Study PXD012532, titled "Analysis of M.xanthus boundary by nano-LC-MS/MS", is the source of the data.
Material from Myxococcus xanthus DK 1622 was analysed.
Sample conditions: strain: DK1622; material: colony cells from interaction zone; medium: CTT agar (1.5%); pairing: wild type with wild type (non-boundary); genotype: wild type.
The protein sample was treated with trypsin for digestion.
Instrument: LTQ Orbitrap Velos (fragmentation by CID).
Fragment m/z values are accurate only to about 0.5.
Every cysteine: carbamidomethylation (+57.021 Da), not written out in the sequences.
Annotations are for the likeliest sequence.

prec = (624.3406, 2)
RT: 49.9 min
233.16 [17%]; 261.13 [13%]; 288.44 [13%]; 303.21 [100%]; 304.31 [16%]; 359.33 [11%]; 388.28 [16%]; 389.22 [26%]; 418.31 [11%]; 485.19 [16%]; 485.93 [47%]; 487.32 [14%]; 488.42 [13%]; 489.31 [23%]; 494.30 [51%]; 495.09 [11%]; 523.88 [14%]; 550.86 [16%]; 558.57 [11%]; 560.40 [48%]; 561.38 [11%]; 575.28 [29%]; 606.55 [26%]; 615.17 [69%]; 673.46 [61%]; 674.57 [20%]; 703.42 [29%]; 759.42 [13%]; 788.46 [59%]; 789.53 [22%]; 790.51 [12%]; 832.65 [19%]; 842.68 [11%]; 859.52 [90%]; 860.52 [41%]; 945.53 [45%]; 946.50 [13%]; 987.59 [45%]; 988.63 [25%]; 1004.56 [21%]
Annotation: y(2) +KR 303.21, y(3) +D 418.31, y(4) +A 489.31, y(5) +A 560.40, y(6) +I 673.46, y(7) +D 788.46, y(8) +A 859.52, y(9) +Q 987.59, y(9)²⁺ 494.30, y(10)²⁺ +L 550.86, b(2) +FL 261.13, b(3) +Q 389.22, b(5) +AD 575.28, b(7) +IA 759.42, b(9) +AD 945.53, a(2) 233.16, p-H2O²⁺ 615.17, y(5) isotope 561.38, y(6) isotope 674.57, y(7) isotope 789.53, y(8) isotope 860.52, b(9) isotope 946.50, y(9) isotope 988.63
Putative IDs:
1) FLQADIAADKR | 0.99
Modified residues: none
Elemental formula: C55H90N16O17
Mass error: -0.3 ppm
Share of listed intensity explained: 74%
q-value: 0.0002
Source protein: DNA-directed RNA polymerase subunit beta (rpoB, Q1D7U3)
Protein positions: 38-48
Protein's organism: Myxococcus xanthus
Neutral mass: 1246.667 Da